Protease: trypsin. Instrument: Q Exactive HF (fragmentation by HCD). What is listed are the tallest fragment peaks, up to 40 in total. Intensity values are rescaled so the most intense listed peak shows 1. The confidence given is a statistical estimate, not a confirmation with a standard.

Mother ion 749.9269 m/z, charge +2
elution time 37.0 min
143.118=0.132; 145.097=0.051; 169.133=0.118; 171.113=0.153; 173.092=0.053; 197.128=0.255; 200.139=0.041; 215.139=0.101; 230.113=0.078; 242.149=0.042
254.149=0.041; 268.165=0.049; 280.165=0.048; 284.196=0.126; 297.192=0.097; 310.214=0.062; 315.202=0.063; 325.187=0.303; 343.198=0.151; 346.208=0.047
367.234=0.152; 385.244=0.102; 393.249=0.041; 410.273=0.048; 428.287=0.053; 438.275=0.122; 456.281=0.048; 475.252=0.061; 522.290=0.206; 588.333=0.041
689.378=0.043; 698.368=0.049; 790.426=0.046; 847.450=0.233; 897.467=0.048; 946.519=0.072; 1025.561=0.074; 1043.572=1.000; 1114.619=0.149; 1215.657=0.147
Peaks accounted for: 346.208 -> y3; 475.252 -> y4; 588.333 -> y5; 689.378 -> y6; 790.426 -> y7; 847.450 -> y8; 946.519 -> y9; 1043.572 -> y10; 522.290 -> y10(2+); 1215.657 -> y12; 171.113 -> b2; 284.196 -> b3; 385.244 -> b4; 456.281 -> b5; 200.139 -> y2-H2O; 1025.561 -> y10-H2O; 367.234 -> b4-H2O; 438.275 -> b5-H2O; 143.118 -> a2; 428.287 -> a5; 145.097 -> internal TA-CO; 169.133 -> internal PV-CO; 173.092 -> internal TA; 197.128 -> internal PV; 215.139 -> internal IT; 254.149 -> internal PVG; 268.165 -> internal APV; 325.187 -> internal APVG
Best candidate: GLITAPVGTTLEQAK
Match confidence: almost certain, 99%
Modified residues: none
Chemical formula: C66H115N17O22
Precursor error: -0.7 ppm
Share of listed intensity explained: 82%
Bond coverage: 11 of 14
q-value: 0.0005
Order not fixed by the main ion series: G1-L2, Q13-K15